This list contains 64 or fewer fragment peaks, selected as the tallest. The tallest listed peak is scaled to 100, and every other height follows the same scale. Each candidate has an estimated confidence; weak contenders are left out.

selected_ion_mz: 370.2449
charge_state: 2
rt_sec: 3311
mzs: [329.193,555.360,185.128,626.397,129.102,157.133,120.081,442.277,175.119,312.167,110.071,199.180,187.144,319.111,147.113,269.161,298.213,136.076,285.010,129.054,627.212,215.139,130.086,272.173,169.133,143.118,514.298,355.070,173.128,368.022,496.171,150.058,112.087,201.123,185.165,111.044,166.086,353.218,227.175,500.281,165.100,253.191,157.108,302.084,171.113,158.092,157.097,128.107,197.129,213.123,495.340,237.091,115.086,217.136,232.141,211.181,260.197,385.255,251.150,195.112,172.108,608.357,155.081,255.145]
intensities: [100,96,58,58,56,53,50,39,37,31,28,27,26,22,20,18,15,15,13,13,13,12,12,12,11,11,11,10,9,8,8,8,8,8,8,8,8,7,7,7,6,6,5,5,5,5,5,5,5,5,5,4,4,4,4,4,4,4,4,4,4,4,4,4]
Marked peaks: {"112.087": "immonium R-NH3", "155.081": "int. PG", "157.108": "y1-H2O", "157.133": "a2", "158.092": "y1-NH3", "175.119": "y1", "185.128": "b2", "199.180": "int. LI-CO", "227.175": "int. LI", "232.141": "y2", "298.213": "b3", "312.167": "y3-NH3", "329.193": "y3", "442.277": "y4", "555.360": "y5", "626.397": "y6"}
Sequences that fit:
1. LALIPGR [almost certain, 99%]
Modified residues: none | Molecular formula: C34H62N10O8 | Error: +0.1 ppm | Matched intensity: 51% | Backbone bonds with an ion: 6 of 6 | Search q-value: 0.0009

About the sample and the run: The enzyme used for digestion was trypsin. Tandem mass spectra were obtained on Orbitrap Exploris 480 by means of HCD fragmentation.